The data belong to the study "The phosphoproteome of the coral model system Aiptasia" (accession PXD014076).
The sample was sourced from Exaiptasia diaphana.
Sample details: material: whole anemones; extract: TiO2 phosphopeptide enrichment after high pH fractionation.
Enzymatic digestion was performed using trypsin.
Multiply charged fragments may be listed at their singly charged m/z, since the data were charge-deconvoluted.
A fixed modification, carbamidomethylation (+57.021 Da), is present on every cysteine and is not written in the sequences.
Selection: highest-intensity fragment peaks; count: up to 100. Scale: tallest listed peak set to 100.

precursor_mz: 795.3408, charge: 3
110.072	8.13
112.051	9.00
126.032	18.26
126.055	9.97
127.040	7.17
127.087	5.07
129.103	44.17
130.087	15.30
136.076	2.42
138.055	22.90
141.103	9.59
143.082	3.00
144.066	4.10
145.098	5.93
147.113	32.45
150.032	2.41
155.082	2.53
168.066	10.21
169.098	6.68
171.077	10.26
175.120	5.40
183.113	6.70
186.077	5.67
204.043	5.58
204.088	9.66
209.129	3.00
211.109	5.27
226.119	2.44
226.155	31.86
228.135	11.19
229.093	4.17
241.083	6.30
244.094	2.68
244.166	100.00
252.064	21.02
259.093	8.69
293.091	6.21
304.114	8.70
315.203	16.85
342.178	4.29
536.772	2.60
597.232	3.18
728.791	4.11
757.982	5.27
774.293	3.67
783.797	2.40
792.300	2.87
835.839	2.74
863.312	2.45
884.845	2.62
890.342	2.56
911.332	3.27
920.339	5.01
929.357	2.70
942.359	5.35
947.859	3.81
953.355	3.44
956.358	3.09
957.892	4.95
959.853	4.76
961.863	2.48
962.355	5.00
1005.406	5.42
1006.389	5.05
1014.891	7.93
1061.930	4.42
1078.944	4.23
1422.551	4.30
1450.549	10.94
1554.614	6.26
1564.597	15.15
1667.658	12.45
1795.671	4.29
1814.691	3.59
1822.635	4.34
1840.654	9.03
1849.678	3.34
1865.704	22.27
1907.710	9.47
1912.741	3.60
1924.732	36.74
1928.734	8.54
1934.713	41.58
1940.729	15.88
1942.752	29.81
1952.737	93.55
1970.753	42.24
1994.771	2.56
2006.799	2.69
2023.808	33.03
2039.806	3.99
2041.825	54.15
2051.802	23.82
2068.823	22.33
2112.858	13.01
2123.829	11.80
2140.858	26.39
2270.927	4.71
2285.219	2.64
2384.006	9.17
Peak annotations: y1+ +K = 147.11, y2+ +P = 244.17, y3+ +A = 315.20, y19++ = 1078.94, y20+ +N = 2270.93, b2+ +IN = 228.14, b3+ +N = 342.18, b12+ = 1450.55, b13+ +N = 1564.60, b17+ = 1970.75, b19+ +VA = 2140.86, y1-H2O+ = 129.10, y1-NH3+ = 130.09, y2-H2O+ = 226.16, b2-NH3+ = 211.11, b16-H2O+ = 1865.70, b17-H2O+ = 1952.74, b18-H2O+ = 2051.80, b19-NH3+ = 2123.83, a12+ = 1422.55, a17+ = 1942.75, a19+ = 2112.86, precursor+ = 2384.01
Ranked matches:
#1 INNEDLNNNNQENMTSSVAPK and a calcium ion in place of two protons (+37.947 Da), position not fixed by the fragments: tentative
Observed mass: 2383.001 Da